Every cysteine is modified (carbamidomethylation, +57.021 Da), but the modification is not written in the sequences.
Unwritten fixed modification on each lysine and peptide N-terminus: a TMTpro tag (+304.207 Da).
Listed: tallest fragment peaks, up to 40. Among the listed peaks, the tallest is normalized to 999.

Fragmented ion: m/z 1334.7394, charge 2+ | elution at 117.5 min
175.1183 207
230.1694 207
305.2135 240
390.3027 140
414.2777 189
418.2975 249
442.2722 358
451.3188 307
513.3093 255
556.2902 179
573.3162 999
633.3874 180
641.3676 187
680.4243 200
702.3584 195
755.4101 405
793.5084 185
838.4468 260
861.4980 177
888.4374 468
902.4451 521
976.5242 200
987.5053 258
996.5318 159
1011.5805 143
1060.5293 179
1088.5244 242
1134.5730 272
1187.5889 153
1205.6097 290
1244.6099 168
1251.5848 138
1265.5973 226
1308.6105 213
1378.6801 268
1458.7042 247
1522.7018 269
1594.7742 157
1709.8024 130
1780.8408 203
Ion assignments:
y1+ 451.32
b10+ 1378.68
b1+ 418.30
whole tag 305.21
b9+ 1265.60
y3+ 680.42
b7+ 976.52
y4+ 793.51
b4+ 633.39
b6+ 861.50
a1+ 390.30
Leading candidate: LGGTIDDCELVEGLVLTQK
Posterior probability: 99%
Chemical formula: C104[13C]14H200N24[15N]4O38S
Matched intensity: 24%
Backbone bonds with an ion: 9 of 18
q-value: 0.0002
Organism: Mus musculus
Neutral mass: 2667.464 Da
Residues whose order the peaks leave open: G2-T4, I5-D6, C8-E9, V11-V15, T17-Q18

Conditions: The sample analysed here came from Mus musculus. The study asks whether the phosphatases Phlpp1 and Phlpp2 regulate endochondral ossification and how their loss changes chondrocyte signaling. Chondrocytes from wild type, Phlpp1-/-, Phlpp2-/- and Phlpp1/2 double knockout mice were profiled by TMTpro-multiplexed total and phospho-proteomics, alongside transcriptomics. Recorded for this sample: material: chondrocytes; extract: total protein (unenriched); fraction: 03. The proteins had been digested by trypsin. For these measurements the instrument was Orbitrap Fusion Lumos.